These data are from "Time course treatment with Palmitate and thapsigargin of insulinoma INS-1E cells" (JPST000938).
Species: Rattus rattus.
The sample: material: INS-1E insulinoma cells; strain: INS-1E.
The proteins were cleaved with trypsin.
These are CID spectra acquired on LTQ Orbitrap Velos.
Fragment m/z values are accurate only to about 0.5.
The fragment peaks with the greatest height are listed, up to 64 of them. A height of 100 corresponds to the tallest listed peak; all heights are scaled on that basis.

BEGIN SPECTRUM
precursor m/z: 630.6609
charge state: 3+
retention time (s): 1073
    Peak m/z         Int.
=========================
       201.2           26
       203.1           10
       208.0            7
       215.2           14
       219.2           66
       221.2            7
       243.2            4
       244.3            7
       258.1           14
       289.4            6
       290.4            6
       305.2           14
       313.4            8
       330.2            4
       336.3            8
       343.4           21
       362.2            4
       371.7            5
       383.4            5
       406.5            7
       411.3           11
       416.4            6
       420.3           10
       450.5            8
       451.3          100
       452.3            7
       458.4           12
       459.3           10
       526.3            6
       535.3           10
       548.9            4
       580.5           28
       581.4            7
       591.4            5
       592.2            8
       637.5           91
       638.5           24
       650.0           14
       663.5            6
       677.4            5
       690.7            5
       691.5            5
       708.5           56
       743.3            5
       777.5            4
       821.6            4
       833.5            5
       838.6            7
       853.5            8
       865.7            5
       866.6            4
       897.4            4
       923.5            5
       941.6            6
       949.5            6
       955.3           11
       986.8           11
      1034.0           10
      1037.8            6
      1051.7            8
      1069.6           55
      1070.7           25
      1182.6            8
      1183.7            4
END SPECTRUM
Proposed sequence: (+304.21)-TAM(+15.99)DNSEIAGEK(+304.21)
Match probability: 99%
Formula: C64[13C]14H132N20[15N]2O29S
Intensity explained: 52%
Backbone bonds with an ion: 6 of 11
Observed mass: 1888.961 Da
Order taken from the database: T1-N5, S6-E7
Matched peaks:
- 451.3: y(1)
- 580.5: y(2)
- 637.5: y(3)
- 708.5: y(4)
- 821.6: y(5)
- 411.3: y(5)(2+)
- 1037.8: y(7)
- 853.5: b(5)
- 1069.6: b(7)
- 535.3: b(7)(2+)
- 1182.6: b(8)
- 592.2: b(8)(2+)
- 691.5: y(4)-NH3
- 526.3: b(7)-H2O(2+)
- 452.3: y(1) iso1
- 581.4: y(2) iso1
- 638.5: y(3) iso1
- 1070.7: b(7) iso1
- 1183.7: b(8) iso1